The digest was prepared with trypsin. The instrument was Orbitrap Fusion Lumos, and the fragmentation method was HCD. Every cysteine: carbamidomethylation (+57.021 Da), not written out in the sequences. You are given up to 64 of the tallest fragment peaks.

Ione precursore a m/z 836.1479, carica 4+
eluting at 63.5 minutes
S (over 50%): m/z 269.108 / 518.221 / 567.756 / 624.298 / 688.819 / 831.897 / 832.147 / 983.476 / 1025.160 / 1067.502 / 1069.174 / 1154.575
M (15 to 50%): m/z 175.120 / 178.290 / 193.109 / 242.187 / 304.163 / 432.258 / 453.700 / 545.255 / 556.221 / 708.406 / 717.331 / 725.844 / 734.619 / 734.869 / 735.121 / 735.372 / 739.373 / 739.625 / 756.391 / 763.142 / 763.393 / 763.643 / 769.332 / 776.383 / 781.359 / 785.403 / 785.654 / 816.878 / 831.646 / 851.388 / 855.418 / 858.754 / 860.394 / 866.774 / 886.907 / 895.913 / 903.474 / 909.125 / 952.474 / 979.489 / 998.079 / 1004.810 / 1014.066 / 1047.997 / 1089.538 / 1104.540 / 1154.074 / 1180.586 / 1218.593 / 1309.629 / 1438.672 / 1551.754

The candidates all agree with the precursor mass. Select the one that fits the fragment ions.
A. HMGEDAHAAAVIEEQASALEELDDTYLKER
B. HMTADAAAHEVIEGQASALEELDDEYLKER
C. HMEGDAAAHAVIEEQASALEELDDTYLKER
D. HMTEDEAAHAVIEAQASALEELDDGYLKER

B

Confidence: secure, 99%
Annotation: 175.120 y(1); 304.163 y(2); 432.258 y(3); 708.406 y(5); 952.474 y(7); 1067.502 y(8); 1180.586 y(9); 1309.629 y(10); 1438.672 y(11); 1551.754 y(12); 776.383 y(12)^2+; 855.418 y(14)^2+; 983.476 y(17)^2+; 1047.997 y(18)^2+; 1104.540 y(19)^2+; 1154.074 y(20)^2+; 1218.593 y(21)^2+; 1025.160 y(28)^3+; 269.108 b(2); 556.221 b(5); 769.332 b(8); 453.700 b(9)^2+; 518.221 b(10)^2+; 567.756 b(11)^2+; 624.298 b(12)^2+; 688.819 b(13)^2+; 717.331 b(14)^2+; 781.359 b(15)^2+; 816.878 b(16)^2+; 860.394 b(17)^2+; 895.913 b(18)^2+; 851.388 b(17)-H2O^2+; 886.907 b(18)-H2O^2+; 831.646 parent-H2O^4+; 831.897 parent-NH3^4+; 242.187 LK internal; 832.147 parent-NH3^4+ iso1; 1154.575 y(20)^2+ iso1